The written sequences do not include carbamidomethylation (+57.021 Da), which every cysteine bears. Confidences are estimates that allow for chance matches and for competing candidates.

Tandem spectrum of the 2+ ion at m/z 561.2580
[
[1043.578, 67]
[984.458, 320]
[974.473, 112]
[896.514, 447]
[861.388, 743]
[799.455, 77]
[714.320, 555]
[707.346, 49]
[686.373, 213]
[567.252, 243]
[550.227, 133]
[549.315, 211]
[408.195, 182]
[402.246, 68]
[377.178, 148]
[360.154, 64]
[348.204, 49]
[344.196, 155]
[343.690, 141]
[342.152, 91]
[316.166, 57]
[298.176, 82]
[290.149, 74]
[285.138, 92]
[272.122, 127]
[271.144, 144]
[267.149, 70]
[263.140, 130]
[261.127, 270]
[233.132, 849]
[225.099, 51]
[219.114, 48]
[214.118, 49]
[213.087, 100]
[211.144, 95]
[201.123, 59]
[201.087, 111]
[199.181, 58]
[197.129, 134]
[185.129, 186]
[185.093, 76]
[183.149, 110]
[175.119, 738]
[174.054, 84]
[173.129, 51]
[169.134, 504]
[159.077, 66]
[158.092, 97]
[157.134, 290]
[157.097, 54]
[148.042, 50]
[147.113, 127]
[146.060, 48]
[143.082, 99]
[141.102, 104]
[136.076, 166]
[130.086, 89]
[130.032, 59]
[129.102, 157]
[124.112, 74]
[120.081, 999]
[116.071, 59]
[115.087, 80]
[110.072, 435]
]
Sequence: M[Oxidation]LFFW[Trp->Kynurenin]SDR [probable, 90%]
Modifications: oxidation on M1 and oxidation to kynurenine on W5 | Share of listed intensity explained: 48% | Bond coverage: 7 of 7 | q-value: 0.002 | Measured neutral mass: 1120.501 Da | Order not fixed by the main ion series: none
Ion assignments: 120.081 [immonium F], 158.092 [y1-NH3], 175.119 [y1], 197.129 [b2-CH4SO], 233.132 [a2], 261.127 [b2], 290.149 [y2], 344.196 [b3-CH4SO], 360.154 [y3-NH3], 377.178 [y3], 408.195 [b3], 550.227 [y4-NH3], 567.252 [y4], 714.320 [y5], 861.388 [y6], 974.473 [y7]

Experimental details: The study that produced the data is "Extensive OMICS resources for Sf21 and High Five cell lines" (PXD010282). The study's record names Spodoptera frugiperda and Trichoplusia ni. Recorded for this sample: strain: Sf21; material: cells; extract: tryptic peptides, high pH reversed-phase prefractionated; method: MaxQuant Andromeda peak list, HCD FTMS. The peptides come from proteins digested with trypsin. The peak lists were processed by MaxQuant, which moves fragments of known charge to their 1+ m/z.